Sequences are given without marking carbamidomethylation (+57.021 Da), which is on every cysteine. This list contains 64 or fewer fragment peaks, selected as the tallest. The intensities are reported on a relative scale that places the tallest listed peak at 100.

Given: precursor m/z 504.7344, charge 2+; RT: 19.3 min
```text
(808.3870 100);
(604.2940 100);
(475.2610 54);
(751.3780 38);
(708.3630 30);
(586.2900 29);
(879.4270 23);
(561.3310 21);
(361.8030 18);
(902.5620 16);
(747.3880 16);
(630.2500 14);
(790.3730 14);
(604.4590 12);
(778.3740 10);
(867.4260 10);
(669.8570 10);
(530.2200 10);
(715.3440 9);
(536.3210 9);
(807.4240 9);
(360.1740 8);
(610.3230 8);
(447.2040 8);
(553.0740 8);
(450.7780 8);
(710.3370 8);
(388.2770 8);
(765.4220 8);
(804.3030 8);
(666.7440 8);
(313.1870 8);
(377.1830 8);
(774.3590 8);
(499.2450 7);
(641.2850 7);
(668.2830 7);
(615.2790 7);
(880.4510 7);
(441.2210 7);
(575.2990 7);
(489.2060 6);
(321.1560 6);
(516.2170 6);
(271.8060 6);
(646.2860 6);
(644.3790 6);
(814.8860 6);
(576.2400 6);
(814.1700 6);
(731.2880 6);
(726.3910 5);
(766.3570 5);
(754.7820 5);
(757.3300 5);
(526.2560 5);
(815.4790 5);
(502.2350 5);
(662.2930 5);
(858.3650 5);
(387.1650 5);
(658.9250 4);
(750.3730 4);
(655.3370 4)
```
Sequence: EAGFENVSR
Confidence: very high
Mods: none
Chemical formula: C42H65N13O16
Monoisotopic mass: 1007.4672 Da
Backbone bonds with an ion: 5 of 8
Residues the ladder does not order: N6-R9
Ions assigned:
ion	m/z
b4-H2O	387.17
y4	475.26
b5-H2O	516.22
y5-H2O	586.29
y5	604.29
b6-H2O	630.25
y6	751.38
y7-H2O	790.37
y7	808.39
y8	879.43

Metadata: Digestion protease: trypsin. Source instrument: timsTOF Pro.